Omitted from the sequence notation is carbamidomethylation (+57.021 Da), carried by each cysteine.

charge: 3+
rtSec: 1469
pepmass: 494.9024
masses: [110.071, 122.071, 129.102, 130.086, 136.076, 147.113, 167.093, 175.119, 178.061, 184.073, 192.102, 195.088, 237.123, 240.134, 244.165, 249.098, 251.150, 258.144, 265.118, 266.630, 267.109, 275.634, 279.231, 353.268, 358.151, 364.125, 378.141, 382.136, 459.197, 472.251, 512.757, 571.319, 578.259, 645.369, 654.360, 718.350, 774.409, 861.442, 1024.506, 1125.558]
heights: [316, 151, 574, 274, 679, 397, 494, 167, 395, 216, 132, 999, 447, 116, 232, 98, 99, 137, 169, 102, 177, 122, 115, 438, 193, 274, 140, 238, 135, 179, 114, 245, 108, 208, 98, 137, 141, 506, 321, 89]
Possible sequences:
* GHYTYSENRVEK (prob. 0.99)
Precursor mass error: -3.1 ppm
Protein match: Parkinson disease protein 7 (PARK7, Q99497)
Order not shown by the fragments: G1-H2, N8-E11
Identified fragments:
147.11: y1
645.37: y5
774.41: y6
861.44: y7
1024.51: y8
512.76: y8^2
1125.56: y9
195.09: b2
358.15: b3
459.20: b4
129.10: y1-18
130.09: y1-17
258.14: y2-18
167.09: a2
237.12: int. YT-28
265.12: int. YT
110.07: immonium H
136.08: immonium Y

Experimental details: In terms of species, the sample is from Homo sapiens. Fragmentation mode: HCD.